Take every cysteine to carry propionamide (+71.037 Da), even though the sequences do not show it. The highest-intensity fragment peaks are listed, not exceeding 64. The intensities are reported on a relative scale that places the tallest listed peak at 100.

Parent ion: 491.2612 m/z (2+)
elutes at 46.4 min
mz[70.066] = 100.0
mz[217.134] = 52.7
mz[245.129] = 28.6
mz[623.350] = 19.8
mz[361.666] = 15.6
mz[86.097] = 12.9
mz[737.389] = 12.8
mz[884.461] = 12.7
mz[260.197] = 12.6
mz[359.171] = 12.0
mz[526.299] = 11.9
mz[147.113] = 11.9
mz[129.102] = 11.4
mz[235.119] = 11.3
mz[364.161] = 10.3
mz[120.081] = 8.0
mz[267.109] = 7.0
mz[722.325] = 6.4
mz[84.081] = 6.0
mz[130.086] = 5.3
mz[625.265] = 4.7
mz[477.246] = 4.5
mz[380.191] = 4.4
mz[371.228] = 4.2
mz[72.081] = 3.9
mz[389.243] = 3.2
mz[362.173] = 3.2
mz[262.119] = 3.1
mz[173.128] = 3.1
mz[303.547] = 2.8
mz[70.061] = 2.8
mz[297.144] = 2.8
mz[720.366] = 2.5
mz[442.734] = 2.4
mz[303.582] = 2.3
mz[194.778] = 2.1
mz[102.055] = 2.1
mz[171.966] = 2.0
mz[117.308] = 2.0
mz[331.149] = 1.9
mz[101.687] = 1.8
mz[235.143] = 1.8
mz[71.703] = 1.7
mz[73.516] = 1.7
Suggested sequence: PFNPHEIK, near certain
PTMs: none; Formula: C46H68N12O12; Precursor error: -0.1 ppm; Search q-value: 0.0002; Organism: Bos taurus; Order not fixed by the main ion series: none
Assignments:
| m/z | ion |
|---|---|
| 70.066 | imm. P |
| 217.134 | a(2) |
| 245.129 | b(2) |
| 623.350 | y(5) |
| 361.666 | b(6)^2 |
| 86.097 | imm. L/I |
| 737.389 | y(6) |
| 884.461 | y(7) |
| 260.197 | y(2) |
| 359.171 | b(3) |
| 526.299 | y(4) |
| 147.113 | y(1) |
| 129.102 | y(1)-H2O |
| 235.119 | internal PH |
| 364.161 | internal PHE |
| 120.081 | imm. F |
| 267.109 | internal HE |
| 722.325 | b(6) |
| 84.081 | imm. K-NH3 |
| 130.086 | y(1)-NH3 |
| 477.246 | internal PHEI |
| 380.191 | internal HEI |
| 371.228 | y(3)-H2O |
| 389.243 | y(3) |
| 262.119 | internal FN |
| 297.144 | b(5)^2 |
| 720.366 | y(6)-NH3 |
| 442.734 | y(7)^2 |
| 102.055 | imm. E |

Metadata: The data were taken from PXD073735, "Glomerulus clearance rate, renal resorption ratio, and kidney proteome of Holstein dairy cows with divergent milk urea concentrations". Sample from Bos taurus. Experimental condition: strain: German Holstein; material: kidney cortex and medulla; medium: total mixed ration, 15% crude protein. Proteins were subjected to digestion with trypsin. Source instrument: Q Exactive HF.